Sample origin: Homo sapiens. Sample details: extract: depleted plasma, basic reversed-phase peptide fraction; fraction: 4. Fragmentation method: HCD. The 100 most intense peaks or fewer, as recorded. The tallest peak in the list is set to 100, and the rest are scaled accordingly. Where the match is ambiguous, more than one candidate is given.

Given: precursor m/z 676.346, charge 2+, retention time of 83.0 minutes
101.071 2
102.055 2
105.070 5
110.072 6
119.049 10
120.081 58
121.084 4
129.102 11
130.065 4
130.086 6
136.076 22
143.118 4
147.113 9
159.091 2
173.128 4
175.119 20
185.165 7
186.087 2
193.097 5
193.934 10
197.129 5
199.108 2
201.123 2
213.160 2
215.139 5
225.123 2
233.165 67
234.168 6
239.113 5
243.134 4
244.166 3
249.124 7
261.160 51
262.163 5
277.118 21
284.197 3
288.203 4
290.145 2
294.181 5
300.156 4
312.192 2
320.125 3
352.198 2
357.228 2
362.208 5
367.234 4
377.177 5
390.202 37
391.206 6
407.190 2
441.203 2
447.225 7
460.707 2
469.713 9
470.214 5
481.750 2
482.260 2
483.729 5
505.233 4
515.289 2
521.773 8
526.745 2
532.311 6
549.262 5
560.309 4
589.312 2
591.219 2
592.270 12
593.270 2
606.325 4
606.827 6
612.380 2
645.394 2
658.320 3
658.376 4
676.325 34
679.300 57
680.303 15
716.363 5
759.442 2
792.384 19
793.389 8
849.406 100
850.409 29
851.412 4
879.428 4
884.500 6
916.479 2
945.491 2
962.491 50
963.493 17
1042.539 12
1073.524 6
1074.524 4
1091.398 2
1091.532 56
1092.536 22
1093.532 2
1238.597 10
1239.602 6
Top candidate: IFELGISSQSDR (confidence 99%)
Intensity explained: 73%
Protein match: Complement component C8 beta chain (C8B, P07358)
Location: 263-274
Annotated peaks: y8 = 849.41, a2 = 233.17, F immonium = 120.08, y6 = 679.30, y10 = 1091.53, b2 = 261.16, y9 = 962.49, b3 = 390.20, y8 M+1 = 850.41, y10 M+1 = 1092.54, FE internal = 277.12, y1 = 175.12, y7 = 792.38, y9 M+1 = 963.49, y6 M+1 = 680.30, y5 = 592.27, y11 = 1238.60, y7 M+1 = 793.39, FE-CO internal = 249.12, FELG internal = 447.23, a2 M+1 = 234.17, a5 = 532.31, b3 M+1 = 391.21, y10-H2O = 1073.52, y11 M+1 = 1239.60, y3 = 377.18, EL-CO internal = 215.14, b2 M+1 = 262.16, a3 = 362.21, ELG internal = 300.16, y8 M+2 = 851.41, y10-H2O M+1 = 1074.52, EL internal = 243.13, F immonium M+1 = 121.08, b5 = 560.31, IS-CO internal = 173.13, y4 = 505.23, LGI internal = 284.20, EL-H2O internal = 225.12, IS internal = 201.12, y2 = 290.15, y9++ = 481.75, y10 M+2 = 1093.53, Q immonium = 101.07, E immonium = 102.06, y5 M+1 = 593.27